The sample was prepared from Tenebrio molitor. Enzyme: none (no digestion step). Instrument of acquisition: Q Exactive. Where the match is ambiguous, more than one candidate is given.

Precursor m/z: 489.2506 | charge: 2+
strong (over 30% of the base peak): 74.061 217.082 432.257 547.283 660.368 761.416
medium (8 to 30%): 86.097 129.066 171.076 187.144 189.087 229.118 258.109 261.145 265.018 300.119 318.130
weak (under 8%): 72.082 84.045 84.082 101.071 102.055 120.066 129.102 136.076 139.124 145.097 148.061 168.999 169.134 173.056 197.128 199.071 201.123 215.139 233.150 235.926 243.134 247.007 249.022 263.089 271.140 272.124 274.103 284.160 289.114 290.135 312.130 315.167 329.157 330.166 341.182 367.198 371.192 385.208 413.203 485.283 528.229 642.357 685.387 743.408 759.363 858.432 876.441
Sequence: TDTIDGRVT
Probability correct: 99%
Calculated monoisotopic mass: 976.4825 Da | Precursor error: +4.2 ppm | Backbone bonds with an ion: 7 of 8 | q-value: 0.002 | From protein: superoxide dismutase (GEV33_011676, A0A8J6L7V8) | Neutral mass: 976.487 Da
Peaks accounted for:
547.28: y(5)
217.08: b(2)
761.42: y(7)
660.37: y(6)
74.06: a(1)
432.26: y(4)
189.09: a(2)
187.14: int TI-CO
318.13: b(3)
86.10: imm. L/I
300.12: b(3)-H2O
229.12: int ID
215.14: int TI
72.08: imm. V
876.44: y(8)
120.07: y(1)
197.13: int TI-H2O
413.20: b(4)-H2O
743.41: y(7)-H2O
173.06: int DG
858.43: b(8)
201.12: y(2)-H2O
329.16: int DGR
642.36: y(6)-H2O
290.14: a(3)
102.06: y(1)-H2O
528.23: b(5)-H2O
199.07: b(2)-H2O
759.36: b(7)
330.17: int DTI